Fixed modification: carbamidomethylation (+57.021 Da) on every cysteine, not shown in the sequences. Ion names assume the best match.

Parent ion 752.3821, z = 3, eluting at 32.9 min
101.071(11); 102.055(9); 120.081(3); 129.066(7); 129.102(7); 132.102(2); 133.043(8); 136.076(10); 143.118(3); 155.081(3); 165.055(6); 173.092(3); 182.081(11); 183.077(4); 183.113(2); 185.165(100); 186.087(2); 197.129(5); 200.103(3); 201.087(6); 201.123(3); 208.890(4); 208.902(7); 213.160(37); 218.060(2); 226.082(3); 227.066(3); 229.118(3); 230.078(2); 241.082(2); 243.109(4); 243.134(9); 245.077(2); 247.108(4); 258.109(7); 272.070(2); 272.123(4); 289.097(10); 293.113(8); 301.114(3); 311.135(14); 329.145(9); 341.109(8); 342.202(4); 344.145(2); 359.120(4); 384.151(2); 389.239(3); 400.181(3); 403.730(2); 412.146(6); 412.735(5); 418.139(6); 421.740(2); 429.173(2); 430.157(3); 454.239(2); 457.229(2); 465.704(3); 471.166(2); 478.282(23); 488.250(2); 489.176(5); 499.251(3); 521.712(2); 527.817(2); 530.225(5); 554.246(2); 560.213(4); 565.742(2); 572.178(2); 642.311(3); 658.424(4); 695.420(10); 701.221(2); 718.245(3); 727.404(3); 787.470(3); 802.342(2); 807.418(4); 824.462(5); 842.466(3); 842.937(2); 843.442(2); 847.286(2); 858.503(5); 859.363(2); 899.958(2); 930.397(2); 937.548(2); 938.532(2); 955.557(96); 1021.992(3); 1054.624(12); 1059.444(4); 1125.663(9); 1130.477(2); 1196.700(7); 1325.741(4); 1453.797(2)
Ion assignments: 101.071 (int GA-CO), 102.055 (imm. E), 129.066 (int GA), 132.102 (y1), 133.043 (imm. C(cam)), 173.092 (int AE-CO), 183.077 (int AE-H2O), 185.165 (a2), 186.087 (int NA), 197.129 (int VP), 201.087 (int AE), 201.123 (int VE-CO), 213.160 (b2), 218.060 (int CG), 227.066 (int ED-H2O), 229.118 (int VE), 230.078 (int DN), 243.134 (y2-H2O), 245.077 (int ED), 258.109 (int GAE), 272.123 (int AEA), 289.097 (int ACG), 301.114 (int DNA), 329.145 (int GAEA), 341.109 (int EDN-H2O), 342.202 (b3), 344.145 (int VED), 359.120 (int EDN), 389.239 (y3), 418.139 (int CGAE), 430.157 (int EDNA), 454.239 (int PAER), 457.229 (b4), 478.282 (y8^2+), 527.817 (y9^2+), 554.246 (b5-NH3), 642.311 (b6), 658.424 (y5), 695.420 (int PAERIK), 727.404 (y14^2+), 787.470 (y6), 802.342 (b7), 807.418 (y15^2+), 842.937 (y16^2+), 843.442 (y16^2+ isotope), 858.503 (y7), 859.363 (b8), 899.958 (y17^2+), 930.397 (b9), 937.548 (y8-H2O), 938.532 (y8-NH3), 955.557 (y8), 1021.992 (y19^2+), 1054.624 (y9), 1059.444 (b10), 1125.663 (y10), 1130.477 (b11), 1196.700 (y11), 1325.741 (y12), 1453.797 (y14)
Peptide call: LVEDNACGAEAAVPAERIKEL (99%)
Chemical formula: C95H159N27O34S; Calculated monoisotopic mass: 2254.1263 Da; Precursor error: -0.8 ppm; Explained intensity: 75%; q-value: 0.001; Precursor neutral mass: 2254.124 Da; Residues the ladder does not order: L1-V2, R17-I18, K19-E20

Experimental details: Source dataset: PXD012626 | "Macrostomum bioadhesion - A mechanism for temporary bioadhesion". Material from Macrostomum lignano was analysed. Sample conditions: strain: DV1; material: adhesive footprints. The enzyme used for digestion was chymotrypsin. The fragmentation method was HCD, and the measurements were made on Q Exactive.